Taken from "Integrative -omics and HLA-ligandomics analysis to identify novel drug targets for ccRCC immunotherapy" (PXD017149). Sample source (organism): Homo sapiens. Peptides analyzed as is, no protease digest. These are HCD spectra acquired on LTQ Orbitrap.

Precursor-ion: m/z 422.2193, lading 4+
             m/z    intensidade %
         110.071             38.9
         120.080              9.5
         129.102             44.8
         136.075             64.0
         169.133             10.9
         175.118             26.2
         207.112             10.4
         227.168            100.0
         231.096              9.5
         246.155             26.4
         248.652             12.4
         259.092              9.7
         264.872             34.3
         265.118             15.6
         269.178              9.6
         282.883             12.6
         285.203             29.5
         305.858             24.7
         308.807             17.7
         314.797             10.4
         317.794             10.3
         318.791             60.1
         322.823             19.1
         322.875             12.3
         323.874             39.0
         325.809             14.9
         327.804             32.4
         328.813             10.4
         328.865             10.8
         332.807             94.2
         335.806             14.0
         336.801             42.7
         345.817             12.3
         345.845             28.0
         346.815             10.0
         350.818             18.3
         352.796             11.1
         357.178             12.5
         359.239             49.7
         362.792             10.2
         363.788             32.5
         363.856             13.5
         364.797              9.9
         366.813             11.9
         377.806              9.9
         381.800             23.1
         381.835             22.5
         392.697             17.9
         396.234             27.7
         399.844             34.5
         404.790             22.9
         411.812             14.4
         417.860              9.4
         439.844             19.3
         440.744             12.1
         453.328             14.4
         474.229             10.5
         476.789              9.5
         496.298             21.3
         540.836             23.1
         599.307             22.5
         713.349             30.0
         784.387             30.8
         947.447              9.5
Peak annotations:
175.118,y1
246.155,y2
359.239,y3
496.298,y4
248.652,y4^2
599.307,y5
713.349,y6
357.178,y6^2
784.387,y7
392.697,y7^2
947.447,y8
474.229,y8^2
285.203,b2
110.071,Imm-H
136.075,Imm-Y
Leading candidate: RKPVEEYANCHLAR
How sure: 99%
Alternatives: none
Theoretical neutral mass: 1684.8468 Da | Error: +0.8 ppm | Source protein: Serotransferrin (TF, P02787) | Species: Homo sapiens | Observed mass: 1684.848 Da | Residues the ladder does not order: R1-K2, P3-E6